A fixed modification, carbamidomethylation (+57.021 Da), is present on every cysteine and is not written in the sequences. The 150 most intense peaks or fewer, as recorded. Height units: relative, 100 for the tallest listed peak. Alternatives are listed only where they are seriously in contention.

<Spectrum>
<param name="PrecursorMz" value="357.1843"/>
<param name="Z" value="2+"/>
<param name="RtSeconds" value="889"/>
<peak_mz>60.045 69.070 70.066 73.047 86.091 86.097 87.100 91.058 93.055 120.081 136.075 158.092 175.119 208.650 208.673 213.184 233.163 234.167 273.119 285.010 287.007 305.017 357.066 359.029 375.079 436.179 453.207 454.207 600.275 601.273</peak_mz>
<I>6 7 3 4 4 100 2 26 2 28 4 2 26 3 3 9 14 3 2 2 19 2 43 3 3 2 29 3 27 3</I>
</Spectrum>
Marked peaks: none made
Leading candidate: unassigned
Measured neutral mass: 712.354 Da

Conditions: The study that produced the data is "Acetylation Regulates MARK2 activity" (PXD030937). Sample species: Homo sapiens. Experimental condition: strain: 293A; material: immunopurified MARK2 gel band from transfected cells; genotype: MARK2-K82R (kinase inactive) overexpression. Digestion was done with trypsin. MS instrument: Q Exactive HF | fragmentation: HCD.